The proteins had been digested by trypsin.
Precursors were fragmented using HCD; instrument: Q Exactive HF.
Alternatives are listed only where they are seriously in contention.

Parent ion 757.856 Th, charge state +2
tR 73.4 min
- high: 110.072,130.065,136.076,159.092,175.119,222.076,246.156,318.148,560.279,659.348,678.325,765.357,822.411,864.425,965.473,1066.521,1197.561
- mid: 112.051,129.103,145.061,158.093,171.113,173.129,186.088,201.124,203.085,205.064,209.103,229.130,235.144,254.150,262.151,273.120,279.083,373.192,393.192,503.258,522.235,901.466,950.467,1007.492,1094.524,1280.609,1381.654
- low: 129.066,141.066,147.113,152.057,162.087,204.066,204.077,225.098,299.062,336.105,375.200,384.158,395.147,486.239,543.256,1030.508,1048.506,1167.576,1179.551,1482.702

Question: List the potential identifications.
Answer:
- LGM[Oxidation]MTTVSGVEMSR	0.99

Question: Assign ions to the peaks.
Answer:
y1-NH3	158.093
b2	171.113
y1	175.119
b3-CH4SO	254.150
y2	262.151
b3	318.148
internal-GM[Oxidation]M	336.105
y3	393.192
b5-CH4SO	486.239
y4	522.235
y6	678.325
y7	765.357
y8	864.425
y9	965.473
y10-H2O	1048.506
y10	1066.521
y11-H2O	1179.551
y11	1197.561

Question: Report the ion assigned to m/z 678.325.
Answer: The m/z 678.325 peak is y6, meaning the last 6 residues (GVEMSR), charge 1+.

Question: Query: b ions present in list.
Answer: b2 and b3.